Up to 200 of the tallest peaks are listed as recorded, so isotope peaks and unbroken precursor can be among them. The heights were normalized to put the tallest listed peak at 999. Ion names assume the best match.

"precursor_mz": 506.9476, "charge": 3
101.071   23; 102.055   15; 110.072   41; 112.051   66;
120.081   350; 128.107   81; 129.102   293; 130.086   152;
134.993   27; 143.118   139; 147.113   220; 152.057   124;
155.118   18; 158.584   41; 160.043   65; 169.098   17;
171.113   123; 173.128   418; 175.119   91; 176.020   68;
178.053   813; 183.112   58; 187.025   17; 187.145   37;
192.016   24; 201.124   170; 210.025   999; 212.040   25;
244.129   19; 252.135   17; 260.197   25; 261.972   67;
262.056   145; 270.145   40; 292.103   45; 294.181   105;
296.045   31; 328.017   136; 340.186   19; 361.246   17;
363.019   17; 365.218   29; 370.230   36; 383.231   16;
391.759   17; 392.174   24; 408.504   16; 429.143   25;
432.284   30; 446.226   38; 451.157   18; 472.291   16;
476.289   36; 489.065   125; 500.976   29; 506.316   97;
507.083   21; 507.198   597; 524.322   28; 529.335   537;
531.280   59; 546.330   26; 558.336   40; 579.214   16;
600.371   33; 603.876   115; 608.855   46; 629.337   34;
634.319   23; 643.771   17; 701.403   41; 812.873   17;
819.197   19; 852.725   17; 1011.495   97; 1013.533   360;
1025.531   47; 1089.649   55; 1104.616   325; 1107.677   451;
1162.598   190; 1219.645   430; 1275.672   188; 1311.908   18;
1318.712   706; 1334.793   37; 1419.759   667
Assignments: 147.113 y1 | 294.181 y2 | 365.218 y3 | 183.112 y3²⁺ | 1104.616 y10 | 1219.645 y11 | 1318.712 y12 | 1419.759 y13 | 201.124 b2 | 129.102 y1-H2O | 130.086 y1-NH3 | 173.128 a2 | 102.055 immonium E | 120.081 immonium F
Putative IDs:
#1 VTVDGEIVRNAAFK | near certain
Modifications: none
Precursor mass error: +0.5 ppm
Backbone bonds with an ion: 7 of 13
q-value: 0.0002
Protein: Ribosomal small subunit pseudouridine synthase A (rsuA, P0AA45)
Residues: 27-40
Stretches of unproven order: G5-A11

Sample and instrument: In terms of species, the sample is from Escherichia coli. Sample details: strain: chi1488 (minicell-producing); material: minicells (cell poles); extract: anti-GFP pull-down of MS2-GFP-bound RNA, on-bead tryptic digest. Proteins were proteolysed with trypsin. The measurements were made on Q Exactive Plus. These are deconvoluted peaks, so an ion of higher charge, the precursor included, can appear at its 1+ m/z.